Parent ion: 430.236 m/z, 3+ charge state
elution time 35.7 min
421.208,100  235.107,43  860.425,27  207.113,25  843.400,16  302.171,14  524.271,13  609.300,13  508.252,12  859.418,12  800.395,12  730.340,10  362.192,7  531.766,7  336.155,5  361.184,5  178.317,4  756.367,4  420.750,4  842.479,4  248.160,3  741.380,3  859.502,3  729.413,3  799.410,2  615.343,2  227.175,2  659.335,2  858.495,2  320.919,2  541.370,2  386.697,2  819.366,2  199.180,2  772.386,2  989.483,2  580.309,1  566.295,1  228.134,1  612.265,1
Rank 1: LLGDNEC(cam)LVKK (confidence 90%)
Explained intensity: 5% | Observed mass: 1287.686 Da | Residues whose order the peaks leave open: D4-E6, L8-K10
Marked peaks:
531.766	y_9^2
227.175	b_2
659.335	c_6
819.366	c_7
199.180	a_2
989.483	z_8
580.309	c_10^2
Probable co-eluting peptide: SFTFETK/2 at m/z 430.21, with b_2 235.107, y_2 248.160, b_3 336.155, y_4 524.271, b_5 612.265, y_6 772.386

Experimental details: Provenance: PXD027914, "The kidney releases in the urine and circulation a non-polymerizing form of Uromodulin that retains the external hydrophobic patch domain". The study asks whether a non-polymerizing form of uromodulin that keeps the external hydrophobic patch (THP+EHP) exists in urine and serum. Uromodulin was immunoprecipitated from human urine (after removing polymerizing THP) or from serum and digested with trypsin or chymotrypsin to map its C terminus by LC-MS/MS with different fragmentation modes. The sample: organism: Homo sapiens; method: Orbitrap Fusion Lumos, trypsin digest, EThcD. The sample was digested using trypsin. Fragmentation was done with EThcD.